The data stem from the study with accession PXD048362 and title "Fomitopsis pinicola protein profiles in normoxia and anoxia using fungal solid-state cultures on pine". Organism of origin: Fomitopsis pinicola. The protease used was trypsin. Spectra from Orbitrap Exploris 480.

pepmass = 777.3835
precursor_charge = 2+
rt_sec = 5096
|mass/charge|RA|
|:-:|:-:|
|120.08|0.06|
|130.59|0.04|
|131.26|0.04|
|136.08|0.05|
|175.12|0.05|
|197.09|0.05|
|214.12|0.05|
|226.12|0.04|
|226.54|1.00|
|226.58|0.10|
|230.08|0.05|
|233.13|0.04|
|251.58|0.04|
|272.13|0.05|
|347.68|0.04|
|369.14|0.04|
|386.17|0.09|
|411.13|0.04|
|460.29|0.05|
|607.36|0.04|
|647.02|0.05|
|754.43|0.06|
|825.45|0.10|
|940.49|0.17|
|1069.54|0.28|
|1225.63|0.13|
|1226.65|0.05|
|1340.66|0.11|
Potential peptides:
* VNDGVEDAFFTLAR	99%
Elemental formula: C69H104N18O23
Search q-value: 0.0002
Source protein: Rab-type small GTP-binding protein (FOMPIDRAFT_1024774, S8F8R3)
Location: 155-168
Order not fixed by the main ion series: V1-N2, T11-A13
What each peak is: 120.08: Imm-F, 175.12: y1, 197.09: b2-NH3, 214.12: b2, 230.08: internal-ND, 369.14: b4-NH3, 386.17: b4, 460.29: y4, 607.36: y5, 754.43: y6, 825.45: y7, 940.49: y8, 1069.54: y9, 1225.63: y11, 1340.66: y12